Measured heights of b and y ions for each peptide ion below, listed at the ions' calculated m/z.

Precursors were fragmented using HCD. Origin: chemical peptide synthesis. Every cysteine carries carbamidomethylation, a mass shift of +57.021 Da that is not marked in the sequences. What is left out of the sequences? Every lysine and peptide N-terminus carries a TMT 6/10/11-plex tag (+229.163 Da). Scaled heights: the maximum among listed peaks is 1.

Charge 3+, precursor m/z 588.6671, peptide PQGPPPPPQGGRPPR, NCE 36
175.119/0.080(y(1)) 320.188/0.010(y(6)++) 369.224/0.110(y(3)) 432.744/0.030(y(8)++) 455.282/0.080(b(2)) 481.270/0.090(y(9)++)
512.303/1.000(b(3)) 529.796/0.090(y(10)++) 578.323/0.080(y(11)++) 609.356/0.120(b(4)) 626.849/0.080(y(12)++) 639.369/0.040(y(6))
655.360/0.100(y(13)++) 698.388/0.070(b(12)++) 706.409/0.020(b(5)) 719.389/0.030(y(14)++) 767.427/0.040(y(7)) 795.441/0.050(b(14)++)
864.480/0.250(y(8)) 961.533/0.240(y(9)) 1058.585/0.110(y(10)) 1155.638/0.040(y(11)) 1309.712/0.010(y(13))

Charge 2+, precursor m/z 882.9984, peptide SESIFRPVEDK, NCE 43
317.202/0.240(b(1)) 376.276/1.000(y(1)) 446.245/0.470(b(2)) 475.269/0.060(b(6)++) 491.303/0.150(y(2)) 533.277/0.840(b(3))
560.322/0.020(y(7)++) 620.345/0.140(y(3)) 637.851/0.040(b(9)++) 646.361/0.540(b(4)) 660.380/0.100(y(9)++) 695.364/0.130(b(10)++)
719.414/0.050(y(4)) 793.429/0.310(b(5)) 816.466/0.400(y(5)) 949.530/0.140(b(6)) 972.568/0.020(y(6)) 1119.636/0.030(y(7))
1274.694/0.120(b(9)) 1319.752/0.050(y(9)) 1389.721/0.270(b(10))

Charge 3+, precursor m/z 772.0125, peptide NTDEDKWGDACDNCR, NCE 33
175.119/0.210(y(1)) 335.150/0.060(y(2)) 344.213/0.140(b(1)) 445.261/0.060(b(2)) 449.193/0.950(y(3)) 560.288/0.480(b(3))
564.219/0.050(y(4)) 581.311/0.270(b(6)++) 674.351/0.170(b(7)++) 689.330/0.100(b(4)) 702.862/0.100(b(8)++) 724.250/0.020(y(5))
755.840/0.830(y(10)++) 760.375/1.000(b(9)++) 795.287/0.900(y(6)) 795.894/0.140(b(10)++) 804.357/0.620(b(5)) 813.354/0.090(y(11)++)
875.909/0.030(b(11)++) 877.875/0.320(y(12)++) 910.314/0.060(y(7)) 933.422/0.460(b(12)++) 935.388/0.030(y(13)++) 967.336/0.170(y(8))
985.912/0.110(y(14)++) 990.444/0.090(b(13)++) 1070.459/0.280(b(14)++) 1153.415/0.120(y(9))

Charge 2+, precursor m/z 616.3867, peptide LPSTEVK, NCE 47
343.254/0.810(b(1)) 376.276/1.000(y(1)) 440.307/0.030(b(2)) 475.344/0.500(y(2)) 527.339/0.060(b(3)) 604.387/0.170(y(3))
628.387/0.050(b(4)) 705.434/0.180(y(4)) 757.429/0.130(b(5)) 792.466/0.190(y(5)) 889.519/0.420(y(6))

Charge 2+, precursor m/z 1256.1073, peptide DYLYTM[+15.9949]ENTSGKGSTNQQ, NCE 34
147.076/0.010(y(1)) 275.135/0.030(y(2)) 345.197/0.830(b(1)) 389.178/0.010(y(3)) 508.260/0.800(b(2)) 621.345/1.000(b(3))
784.408/0.630(b(4)) 885.456/0.330(b(5)) 939.471/0.060(b(12)++) 967.982/0.030(b(13)++) 991.537/0.100(y(7)) 1011.498/0.050(b(14)++)
1032.491/0.040(b(6)) 1048.558/0.260(y(8)) 1119.043/0.070(b(16)++) 1135.590/0.230(y(9)) 1161.534/0.060(b(7)) 1183.073/0.070(b(17)++)
1236.638/0.120(y(10)) 1350.681/0.140(y(11)) 1376.624/0.030(b(9)) 1463.656/0.020(b(10)) 1479.724/0.090(y(12)) 1727.807/0.020(y(14))

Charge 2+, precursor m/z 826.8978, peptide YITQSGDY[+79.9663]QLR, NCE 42
175.119/0.700(y(1)) 288.203/0.120(y(2)) 393.234/1.000(b(1)) 416.262/0.080(y(3)) 506.318/0.430(b(2)) 607.365/0.220(b(3))
659.291/0.440(y(4)) 735.424/0.180(b(4)) 774.318/0.020(y(5)) 822.456/0.080(b(5)) 831.340/0.080(y(6)) 879.477/0.040(b(6))
918.372/0.110(y(7)) 994.504/0.290(b(7)) 1147.478/0.090(y(9)) 1237.534/0.030(b(8)) 1260.562/0.050(y(10))

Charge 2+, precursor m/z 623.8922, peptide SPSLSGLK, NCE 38
317.202/1.000(b(1)) 376.276/0.350(y(1)) 465.795/0.080(y(7)++) 489.360/0.090(y(2)) 501.287/0.160(b(3)) 546.381/0.250(y(3))
614.371/0.170(b(4)) 633.413/0.380(y(4)) 701.403/0.160(b(5)) 746.497/0.150(y(5)) 758.425/0.090(b(6)) 833.529/0.130(y(6))
871.509/0.150(b(7)) 930.582/0.900(y(7))

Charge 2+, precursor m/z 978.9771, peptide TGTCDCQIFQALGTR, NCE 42
175.119/0.980(y(1)) 276.167/0.150(y(2)) 331.218/0.700(b(1)) 333.188/0.360(y(3)) 388.239/0.410(b(2)) 446.272/0.290(y(4))
489.287/0.500(b(3)) 517.309/0.380(y(5)) 645.368/0.190(y(6)) 649.318/0.340(b(4)) 764.345/1.000(b(5)) 792.436/0.280(y(7))
905.520/0.150(y(8)) 924.375/0.300(b(6)) 1033.579/0.080(y(9)) 1052.434/0.730(b(7)) 1165.518/0.180(b(8)) 1193.609/0.470(y(10))
1308.636/0.070(y(11)) 1312.586/0.060(b(9)) 1468.667/0.040(y(12)) 1569.715/0.030(y(13)) 1626.736/0.040(y(14))

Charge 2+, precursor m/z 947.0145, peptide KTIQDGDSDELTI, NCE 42
132.102/0.070(y(1)) 233.150/0.180(y(2)) 551.337/0.070(b(6)++) 587.428/0.280(b(1)) 608.851/0.620(b(7)++) 652.367/0.130(b(8)++)
688.476/0.150(b(2)) 709.880/1.000(b(9)++) 774.401/0.160(b(10)++) 801.560/0.090(b(3)) 830.943/0.010(b(11)++) 929.618/0.070(b(4))
1044.645/0.120(b(5)) 1101.667/0.020(b(6)) 1216.694/0.060(b(7)) 1418.753/0.060(b(9))